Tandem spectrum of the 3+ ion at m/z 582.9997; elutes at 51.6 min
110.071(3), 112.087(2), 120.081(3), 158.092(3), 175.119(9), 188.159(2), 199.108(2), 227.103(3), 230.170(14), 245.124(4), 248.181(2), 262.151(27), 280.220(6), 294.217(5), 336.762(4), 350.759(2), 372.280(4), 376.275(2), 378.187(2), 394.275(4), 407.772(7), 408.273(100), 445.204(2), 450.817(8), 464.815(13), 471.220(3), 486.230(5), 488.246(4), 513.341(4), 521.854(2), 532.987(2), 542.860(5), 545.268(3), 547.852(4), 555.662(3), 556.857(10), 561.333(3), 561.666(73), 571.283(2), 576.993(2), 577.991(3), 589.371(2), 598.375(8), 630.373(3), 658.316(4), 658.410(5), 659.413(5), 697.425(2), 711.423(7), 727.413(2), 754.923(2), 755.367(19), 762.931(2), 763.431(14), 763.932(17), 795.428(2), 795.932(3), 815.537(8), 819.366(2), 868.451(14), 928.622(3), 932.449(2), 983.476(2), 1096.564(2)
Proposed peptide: [TMT6plex]-K[TMT6plex]LDIPSM[Oxidation]PESR - 99%
PTMs: a TMT 6/10/11-plex tag on the N-terminus, a TMT 6/10/11-plex tag on K1 and oxidation on M7 | Monoisotopic mass: 1745.9752 Da | Precursor error: +1.2 ppm | Intensity explained: 70% | Cleavages seen: 9 of 10 | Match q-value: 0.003 | Taxon: Plasmodium falciparum | Termini: one end was not made by the enzyme | Order taken from the database: P8-E9
Annotated peaks:
m/z 112.087: immonium R-NH3
m/z 158.092: y1-NH3
m/z 175.119: y1
m/z 199.108: PE-CO internal
m/z 227.103: PE internal
m/z 230.170: intact tag
m/z 245.124: y2-NH3
m/z 262.151: y2
m/z 294.217: b1²⁺
m/z 350.759: b2²⁺
m/z 408.273: b3²⁺
m/z 464.815: b4²⁺
m/z 471.220: y4-NH3
m/z 488.246: y4
m/z 513.341: b5²⁺
m/z 547.852: b6-H2O²⁺
m/z 556.857: b6²⁺
m/z 561.666: p-CH4SO³⁺
m/z 571.283: y5-CH4SO
m/z 576.993: p-H2O³⁺
m/z 630.373: b7²⁺
m/z 658.316: y6-CH4SO
m/z 755.367: y7-CH4SO
m/z 815.537: b3
m/z 819.366: y7
m/z 868.451: y8-CH4SO
m/z 928.622: b4
m/z 932.449: y8
m/z 983.476: y9-CH4SO
m/z 1096.564: y10-CH4SO

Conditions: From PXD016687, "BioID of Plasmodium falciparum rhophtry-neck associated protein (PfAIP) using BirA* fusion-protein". The sample was taken from Plasmodium falciparum. Recorded for this sample: material: schizont-infected erythrocytes; genotype: PfAIP-2xFKBP-GFP with mCherry-FRB-BirA* ligase; extract: streptavidin enrichment of biotinylated proteins; method: TMT labelling, nanoLC-MS/MS Q Exactive Plus, positive DDA; mixed samples: rapalog-treated and untreated. The proteins were cleaved with trypsin.